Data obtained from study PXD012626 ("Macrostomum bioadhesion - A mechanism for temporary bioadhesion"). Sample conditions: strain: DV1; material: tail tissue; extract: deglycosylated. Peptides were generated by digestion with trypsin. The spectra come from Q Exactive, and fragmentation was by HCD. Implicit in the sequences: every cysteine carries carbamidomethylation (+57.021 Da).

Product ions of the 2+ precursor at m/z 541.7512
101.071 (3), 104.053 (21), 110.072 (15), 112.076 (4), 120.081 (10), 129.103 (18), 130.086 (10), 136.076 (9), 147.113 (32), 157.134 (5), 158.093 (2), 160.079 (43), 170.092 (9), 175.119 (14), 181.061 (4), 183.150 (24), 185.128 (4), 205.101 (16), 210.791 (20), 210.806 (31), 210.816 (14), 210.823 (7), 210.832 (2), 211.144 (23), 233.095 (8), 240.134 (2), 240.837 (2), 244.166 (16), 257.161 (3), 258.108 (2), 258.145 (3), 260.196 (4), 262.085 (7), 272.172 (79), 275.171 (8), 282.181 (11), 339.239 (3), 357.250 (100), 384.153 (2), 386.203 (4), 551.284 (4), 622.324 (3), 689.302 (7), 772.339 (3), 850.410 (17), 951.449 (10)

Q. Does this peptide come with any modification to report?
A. No, none to report.

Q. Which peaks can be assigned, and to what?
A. 147.113 -> y1, 104.053 -> immonium M, 129.103 -> y1-H2O, 850.410 -> y8, 205.101 -> a2, 951.449 -> y9, 120.081 -> immonium F, 130.086 -> y1-NH3, 233.095 -> b2, 275.171 -> y2, 551.284 -> y4, 386.203 -> y3-H2O, 258.145 -> y2-NH3, 101.071 -> immonium Q, 257.161 -> y2-H2O, 622.324 -> y5

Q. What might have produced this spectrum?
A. MTGGNAFEQK (very high)

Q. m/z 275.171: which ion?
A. m/z: 275.171 | Ion: y2 | Description: the last 2 residues (QK), charge 1+

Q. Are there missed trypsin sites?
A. No missed sites.

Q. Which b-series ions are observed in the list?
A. b2.

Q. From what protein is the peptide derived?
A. Dyp-type peroxidase C-terminal domain-containing protein (BOX15_Mlig007230g1, A0A267FRU4), residues 299 to 308; number of other genes with the same peptide: 3.